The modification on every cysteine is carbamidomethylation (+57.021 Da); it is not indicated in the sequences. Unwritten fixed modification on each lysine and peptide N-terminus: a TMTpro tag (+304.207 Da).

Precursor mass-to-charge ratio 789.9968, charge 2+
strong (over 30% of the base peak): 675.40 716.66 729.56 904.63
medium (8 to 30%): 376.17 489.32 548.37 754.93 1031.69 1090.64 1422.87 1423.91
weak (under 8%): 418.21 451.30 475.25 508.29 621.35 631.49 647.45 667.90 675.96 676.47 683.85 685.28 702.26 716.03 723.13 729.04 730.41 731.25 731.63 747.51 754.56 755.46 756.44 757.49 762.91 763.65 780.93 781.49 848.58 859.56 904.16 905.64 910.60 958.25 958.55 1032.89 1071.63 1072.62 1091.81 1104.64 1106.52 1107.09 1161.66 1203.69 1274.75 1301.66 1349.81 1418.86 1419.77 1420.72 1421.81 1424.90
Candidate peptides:
1. ALWPSVLGK [0.99]
Modifications: only the fixed ones
Calculated monoisotopic mass: 1577.9790 Da
Explained intensity: 31%
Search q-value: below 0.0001
From protein: MFS transporter (KY5_1443c, A0A291Q411)
Species: Streptomyces formicae
Measured neutral mass: 1577.979 Da
Stretches of unproven order: P4-S5
Assignments: {"y1": 451.30, "y2": 508.29, "y3": 621.35, "y6": 904.63, "y7": 1090.64, "y8": 1203.69, "b1": 376.17, "b2": 489.32, "b3": 675.40, "b5": 859.56, "b6": 958.55, "b7": 1071.63, "a3": 647.45, "parent-H2O++": 780.93, "y6 isotope": 905.64, "y7 isotope": 1091.81}

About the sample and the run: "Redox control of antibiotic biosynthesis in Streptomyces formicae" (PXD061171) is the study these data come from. Sample from Streptomyces formicae. Recorded for this sample: material: whole-cell biomass; medium: SFM agar; time: 5 days growth. Digestion of the proteins employed trypsin. Spectra were acquired by CID fragmentation; the instrument was Orbitrap Eclipse. Fragment tolerance: 0.5 m/z.